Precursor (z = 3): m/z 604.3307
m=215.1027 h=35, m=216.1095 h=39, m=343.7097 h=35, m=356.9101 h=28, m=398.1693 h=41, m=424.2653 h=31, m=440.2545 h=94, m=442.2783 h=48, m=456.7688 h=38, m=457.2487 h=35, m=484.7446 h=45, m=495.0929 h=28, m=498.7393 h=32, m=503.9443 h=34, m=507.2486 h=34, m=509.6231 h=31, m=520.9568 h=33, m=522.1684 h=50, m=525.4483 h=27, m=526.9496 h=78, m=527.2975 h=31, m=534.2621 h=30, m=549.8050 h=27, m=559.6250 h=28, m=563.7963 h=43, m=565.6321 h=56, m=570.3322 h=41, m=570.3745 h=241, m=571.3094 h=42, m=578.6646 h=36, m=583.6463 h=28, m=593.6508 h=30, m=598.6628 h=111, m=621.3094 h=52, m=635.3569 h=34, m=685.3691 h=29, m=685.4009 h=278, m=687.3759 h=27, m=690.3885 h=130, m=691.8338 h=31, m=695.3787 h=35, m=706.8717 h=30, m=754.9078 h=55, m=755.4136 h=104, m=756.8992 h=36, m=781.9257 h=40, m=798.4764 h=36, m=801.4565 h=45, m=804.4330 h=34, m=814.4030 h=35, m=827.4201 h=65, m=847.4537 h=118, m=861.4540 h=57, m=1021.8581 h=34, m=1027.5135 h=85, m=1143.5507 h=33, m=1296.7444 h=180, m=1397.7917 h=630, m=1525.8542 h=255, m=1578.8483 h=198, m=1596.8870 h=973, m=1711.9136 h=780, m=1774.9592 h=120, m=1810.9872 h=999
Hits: {"VDAQTIRDNIDIRPGK": "very strong"}
Mods: none
Formula: C76H131N25O26
Calculated mass: 1809.9697 Da
Error: +0.3 ppm
Intensity explained: 72%
Backbone bonds with an ion: 10 of 15
Source protein: Outer membrane protein assembly factor BamA (bamA, Q57CY5)
Protein positions: 52-67
Measured neutral mass: 1809.970 Da
Residues the ladder does not order: I6-D8, I12-P14, G15-K16
Fragment assignments: 1810.9872 p, 1596.8870 y14, 1711.9136 y15, 1397.7917 y12, 685.4009 y6, 1525.8542 y13, 570.3745 y5, 1296.7444 y11, 690.3885 y12-H2O^2+, 847.4537 y15-H2O^2+, 598.6628 p-NH3^3+, 754.9078 y13-NH3^2+, 621.3094 b11^2+, 563.7963 b10^2+, 571.3094 y15^3+, 456.7688 y8^2+, 798.4764 y7, 215.1027 b2, 507.2486 b9^2+, 804.4330 b14^2+, 498.7393 b9-NH3^2+, 424.2653 int IRPG

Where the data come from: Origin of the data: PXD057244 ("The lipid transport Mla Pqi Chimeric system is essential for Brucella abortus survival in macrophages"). This sample is of Brucella abortus origin. Recorded for this sample: material: cell lysate; extract: Strep-tag affinity pull-down of MpcA (MagStrep XT beads). Cleaved with trypsin. The instrument was timsTOF Pro.